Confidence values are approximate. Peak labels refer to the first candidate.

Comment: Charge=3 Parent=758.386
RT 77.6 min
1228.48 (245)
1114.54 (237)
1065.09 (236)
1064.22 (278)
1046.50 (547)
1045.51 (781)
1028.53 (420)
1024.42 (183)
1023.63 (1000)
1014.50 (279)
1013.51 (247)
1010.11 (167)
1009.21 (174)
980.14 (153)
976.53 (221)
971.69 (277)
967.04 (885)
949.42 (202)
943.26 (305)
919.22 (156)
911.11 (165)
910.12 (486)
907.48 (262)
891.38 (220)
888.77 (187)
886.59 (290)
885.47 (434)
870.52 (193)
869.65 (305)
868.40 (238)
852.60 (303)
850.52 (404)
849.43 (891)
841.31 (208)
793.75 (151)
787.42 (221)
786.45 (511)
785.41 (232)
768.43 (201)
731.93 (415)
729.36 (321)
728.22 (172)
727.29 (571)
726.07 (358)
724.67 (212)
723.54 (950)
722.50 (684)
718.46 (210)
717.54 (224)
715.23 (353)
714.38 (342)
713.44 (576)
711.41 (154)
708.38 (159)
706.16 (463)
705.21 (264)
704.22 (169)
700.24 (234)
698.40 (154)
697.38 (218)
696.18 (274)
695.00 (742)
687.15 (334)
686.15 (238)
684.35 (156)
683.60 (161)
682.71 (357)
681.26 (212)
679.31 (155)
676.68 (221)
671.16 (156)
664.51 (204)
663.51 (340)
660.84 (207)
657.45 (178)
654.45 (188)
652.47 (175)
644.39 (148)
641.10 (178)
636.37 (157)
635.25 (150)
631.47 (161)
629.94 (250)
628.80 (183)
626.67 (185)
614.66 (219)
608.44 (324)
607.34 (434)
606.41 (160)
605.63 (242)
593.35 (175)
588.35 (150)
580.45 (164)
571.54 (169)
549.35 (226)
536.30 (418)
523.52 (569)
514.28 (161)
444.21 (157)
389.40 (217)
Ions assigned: 444.21 is b4, 523.52 is y10 2+, 536.30 is y5, 580.45 is y11 2+, 607.34 is y6, 663.51 is b12 2+, 695.00 is y13 2+, 786.45 is b7, 787.42 is b7 iso1, 849.43 is y8, 850.52 is y8 iso1, 868.40 is b8-NH3, 869.65 is b16 2+, 885.47 is b8, 886.59 is b8 iso1, 943.26 is b17 2+, 980.14 is y18 2+, 1013.51 is b9, 1028.53 is b19 2+, 1045.51 is y10, 1046.50 is y10 iso1, 1064.22 is b20 2+, 1114.54 is b10
First choice: (cam)-GSLEDQVVQTNPVLEAFGNAK
Confidence: 35%
Not ruled out: GSLE(cam)DQVVQTNPVLEAFGNAK [25%]; GSLED(cam)QVVQTNPVLEAFGNAK [10%]; something unlisted [30%]
The peaks do not settle the modification site.

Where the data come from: Sample origin: Drosophila melanogaster. The sample: material: brain (adult neurons); genotype: elavGS-driven polyPR (90-100 repeats) with GSTAP tag; treatment: bait: polyPR; extract: tandem affinity purification (GSTAP). Protease used: trypsin. Instrument and fragmentation method: LTQ Orbitrap Velos, CID. Fragments were measured at unit resolution, so match them within 0.5 m/z.